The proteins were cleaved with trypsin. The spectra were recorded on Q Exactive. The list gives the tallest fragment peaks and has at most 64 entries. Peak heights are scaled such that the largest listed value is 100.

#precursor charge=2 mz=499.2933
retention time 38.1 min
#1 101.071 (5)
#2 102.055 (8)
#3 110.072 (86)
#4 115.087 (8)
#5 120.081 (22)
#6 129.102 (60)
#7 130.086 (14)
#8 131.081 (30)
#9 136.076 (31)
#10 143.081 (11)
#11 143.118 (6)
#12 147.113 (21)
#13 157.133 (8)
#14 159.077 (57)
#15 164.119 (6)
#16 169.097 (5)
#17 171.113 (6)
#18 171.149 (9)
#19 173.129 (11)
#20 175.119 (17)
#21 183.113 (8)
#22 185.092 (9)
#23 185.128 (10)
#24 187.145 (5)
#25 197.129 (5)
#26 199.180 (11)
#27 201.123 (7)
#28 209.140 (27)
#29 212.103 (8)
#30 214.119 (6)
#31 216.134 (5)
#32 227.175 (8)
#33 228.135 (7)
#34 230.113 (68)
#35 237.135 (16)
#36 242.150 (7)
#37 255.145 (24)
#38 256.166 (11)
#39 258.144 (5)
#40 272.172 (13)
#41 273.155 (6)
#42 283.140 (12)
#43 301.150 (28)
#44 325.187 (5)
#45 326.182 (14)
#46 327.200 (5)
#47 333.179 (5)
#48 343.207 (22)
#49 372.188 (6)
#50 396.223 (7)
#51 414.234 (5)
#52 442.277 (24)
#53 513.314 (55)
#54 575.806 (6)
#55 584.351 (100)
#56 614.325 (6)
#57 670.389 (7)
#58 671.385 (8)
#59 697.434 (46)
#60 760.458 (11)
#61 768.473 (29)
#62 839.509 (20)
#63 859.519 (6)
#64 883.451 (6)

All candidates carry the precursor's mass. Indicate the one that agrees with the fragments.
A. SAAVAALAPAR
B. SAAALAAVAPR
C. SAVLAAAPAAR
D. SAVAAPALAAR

SAAALAAVAPR, listed as B.

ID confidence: very high
Annotated peaks: y1 = 175.12 | y2 = 272.17 | y3 = 343.21 | y4 = 442.28 | y5 = 513.31 | y6 = 584.35 | y7 = 697.43 | y8 = 768.47 | y9 = 839.51 | b2 = 159.08 | b3 = 230.11 | b4 = 301.15 | b5 = 414.23 | y2-NH3 = 255.15 | y3-NH3 = 326.18 | b3-H2O = 212.10 | b4-H2O = 283.14 | b5-H2O = 396.22 | a2 = 131.08 | a4 = 273.16 | internal AA-CO = 115.09 | internal AA = 143.08 | internal AV-CO = 143.12 | internal AL-CO = 157.13 | internal AP = 169.10 | internal AV = 171.11 | internal AL = 185.13 | internal AAA = 214.12 | internal AAV = 242.15 | internal AAL = 256.17 | internal AAAL = 327.20